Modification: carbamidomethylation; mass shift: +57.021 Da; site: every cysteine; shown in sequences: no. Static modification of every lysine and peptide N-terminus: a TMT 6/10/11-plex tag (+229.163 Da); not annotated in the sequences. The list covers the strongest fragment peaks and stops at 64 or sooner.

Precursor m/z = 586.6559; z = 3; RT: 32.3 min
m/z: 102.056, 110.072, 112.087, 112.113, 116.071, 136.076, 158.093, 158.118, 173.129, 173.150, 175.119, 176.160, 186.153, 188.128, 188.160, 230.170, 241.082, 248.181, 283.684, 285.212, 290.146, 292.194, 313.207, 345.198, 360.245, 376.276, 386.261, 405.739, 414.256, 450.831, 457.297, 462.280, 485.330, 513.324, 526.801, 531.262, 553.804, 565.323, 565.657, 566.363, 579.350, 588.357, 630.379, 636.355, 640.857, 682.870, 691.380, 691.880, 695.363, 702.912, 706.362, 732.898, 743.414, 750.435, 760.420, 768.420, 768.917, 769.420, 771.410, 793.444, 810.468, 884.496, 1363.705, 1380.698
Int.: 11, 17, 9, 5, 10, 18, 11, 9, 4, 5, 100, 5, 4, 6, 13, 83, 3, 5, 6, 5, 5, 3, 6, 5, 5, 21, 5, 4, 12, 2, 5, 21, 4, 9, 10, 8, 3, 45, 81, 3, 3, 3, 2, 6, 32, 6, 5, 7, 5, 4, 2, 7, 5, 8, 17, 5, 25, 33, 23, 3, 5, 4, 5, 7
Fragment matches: 175.119 = y1 +R, 290.146 = y2 +D, 810.468 = y4 +YK, 405.739 = y4^2+, 462.280 = y5^2+ +I, 526.801 = y6^2+ +E, 640.857 = y8^2+ +VE, 691.380 = y9^2+ +T, 706.362 = b4, 158.093 = y1-NH3, 630.379 = y3-NH3, 793.444 = y4-NH3, 682.870 = y9-NH3^2+, 414.256 = b2-CH4SO, 513.324 = b3-CH4SO, 771.410 = b5-CH4SO, 884.496 = b6-CH4SO, 565.323 = prec-CH4SO^3+, 636.355 = int(YKD), 102.056 = imm(E), 112.087 = imm(R-NH3), 136.076 = imm(Y), 230.170 = cleaved tag, 565.657 = prec-CH4SO^3+ isotope, 691.880 = y9^2+ isotope
Hits:
1. M[Oxidation]TVEEIYKDR (prob. 99%)
PTMs: oxidation on M1
Chemical formula: C71[13C]8H130N16[15N]2O24S
Cleavages seen: 7 of 9
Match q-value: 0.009
Termini: one end was not made by the enzyme
Order not fixed by the main ion series: V3-E4, Y7-K8

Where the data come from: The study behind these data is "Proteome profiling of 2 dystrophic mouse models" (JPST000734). Organism of origin: Mus musculus. Proteins were digested with trypsin. Acquired on Q Exactive with HCD.